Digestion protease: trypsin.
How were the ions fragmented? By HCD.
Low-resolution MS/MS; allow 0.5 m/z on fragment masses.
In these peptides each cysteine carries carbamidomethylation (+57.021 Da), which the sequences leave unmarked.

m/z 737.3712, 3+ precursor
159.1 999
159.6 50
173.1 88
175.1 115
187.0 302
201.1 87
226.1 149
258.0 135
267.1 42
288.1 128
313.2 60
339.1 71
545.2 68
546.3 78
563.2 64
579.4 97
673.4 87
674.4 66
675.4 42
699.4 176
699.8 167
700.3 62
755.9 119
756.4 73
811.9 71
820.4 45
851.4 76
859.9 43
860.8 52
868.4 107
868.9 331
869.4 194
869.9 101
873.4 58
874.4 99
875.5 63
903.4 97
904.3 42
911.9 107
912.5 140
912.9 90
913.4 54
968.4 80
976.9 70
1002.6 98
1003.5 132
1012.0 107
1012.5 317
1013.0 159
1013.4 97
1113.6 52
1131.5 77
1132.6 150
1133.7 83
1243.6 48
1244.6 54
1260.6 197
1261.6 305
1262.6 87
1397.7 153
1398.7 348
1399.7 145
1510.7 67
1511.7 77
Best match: SVAESPQLHEEESLKEQ[+0.9840]LR
Confidence: 70%
Close rivals: SVAESPQ[+0.9840]LHEEESLKEQLR, 25%
Same sequence; the site is what is uncertain.
Neutral mass: 2209.092 Da
Peak labels (first sequence):
175.1 → y1
288.1 → y2
546.3 → y4
874.4 → y7
1003.5 → y8
1132.6 → y9
1261.6 → y10
1398.7 → y11
699.8 → y11^2
1511.7 → y12
756.4 → y12^2
820.4 → y13^2
868.9 → y14^2
912.5 → y15^2
976.9 → y16^2
1012.5 → y17^2
187.0 → b2
258.0 → b3
699.4 → b7
1243.6 → y10-18
1244.6 → y10-17
859.9 → y14-18^2
903.4 → y15-18^2
159.1 → a2
968.4 → y16-17^2 or y16-18^2
875.5 → y7 13C
1133.7 → y9 13C
1262.6 → y10 13C
1399.7 → y11 13C